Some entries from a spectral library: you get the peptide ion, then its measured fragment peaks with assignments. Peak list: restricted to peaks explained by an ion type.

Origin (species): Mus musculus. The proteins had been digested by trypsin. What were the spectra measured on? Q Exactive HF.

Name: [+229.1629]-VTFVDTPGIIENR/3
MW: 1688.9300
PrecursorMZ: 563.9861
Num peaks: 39
102.056 7 imm E
112.087 9 imm R-NH3
120.081 28 imm F
143.118 5 GI-CO internal
155.082 74 PG internal
158.093 14 y_1-NH3
171.113 4 GI internal
175.119 44 y_1
189.087 19 DT-CO internal
215.140 5 IE-CO internal
217.083 5 DT internal
230.170 73 intact tag
243.134 9 IE internal
268.166 31 PGI internal
272.136 24 y_2-NH3
284.197 5 GII internal
289.162 52 y_2
301.244 29 a_1
329.239 55 b_1
399.727 9 y_7++
401.177 7 y_3-NH3
402.291 7 a_2
412.276 12 b_2-H2O
418.205 24 y_3
430.287 81 b_2
514.263 6 y_4-NH3
531.289 54 y_4
549.361 39 a_3
559.345 20 b_3-H2O
577.356 100 b_3
644.374 23 y_5
648.430 13 a_4
676.426 34 b_4
701.395 91 y_6
781.422 6 y_7-NH3
791.451 39 b_5
798.448 66 y_7
864.504 5 a_6
892.498 7 b_6
ID confidence: confident, 99%

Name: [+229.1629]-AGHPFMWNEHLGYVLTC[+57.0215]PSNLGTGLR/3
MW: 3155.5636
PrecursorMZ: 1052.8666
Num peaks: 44
110.072 99 imm H
136.076 9 imm Y
159.092 8 imm W
175.119 20 y_1
223.156 9 HL-CO internal
230.171 41 intact tag
245.129 10 PF internal
249.099 7 EH-H2O internal
251.151 11 HL internal
267.109 8 EH internal
273.212 8 a_1
299.135 8 PSN internal
301.207 12 b_1
358.229 26 b_2
370.209 32 b_5++
376.170 8 PFM internal
381.153 8 NEH internal
435.729 26 b_6++
467.294 45 a_3
495.289 100 b_3
503.300 7 y_5
528.769 8 b_7++
585.792 27 b_8++
650.312 40 b_9++
711.415 11 a_5
718.842 25 b_10++
730.429 9 y_7
739.411 27 b_5
775.383 7 b_11++
803.895 12 b_12++
804.397 17 b_12++ iso1
842.460 10 a_6
870.452 26 b_6
914.506 31 y_9
1056.533 12 b_7
1074.542 15 y_10
1170.576 13 b_8
1175.589 20 y_11
1271.623 8 a_9
1288.670 28 y_12
1299.618 23 b_9
1387.738 11 y_13
1607.824 22 y_15
1720.915 6 y_16
ID confidence: confident, 99%

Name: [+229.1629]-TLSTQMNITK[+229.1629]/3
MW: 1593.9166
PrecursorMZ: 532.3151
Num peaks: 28
101.072 12 imm Q
104.053 33 imm M
230.114 2 TQ internal
230.170 60 intact tag
246.091 6 MN internal
287.191 4 y_3-NH3++
303.223 5 a_1
331.218 32 b_1
376.276 60 y_1
416.307 8 a_2
426.291 4 b_2-H2O
444.302 36 b_2
459.313 5 y_2-H2O
477.324 100 y_2
503.339 6 a_3
513.325 21 b_3-H2O
590.409 20 y_3
604.388 8 a_4
614.372 26 b_4-H2O
632.382 20 b_4
687.423 8 y_4-NH3
704.452 14 y_4
732.445 15 a_5
742.427 9 b_5-H2O
760.441 43 b_5
835.496 5 y_5
891.480 5 b_6
1005.522 4 b_7
ID confidence: confident, 99%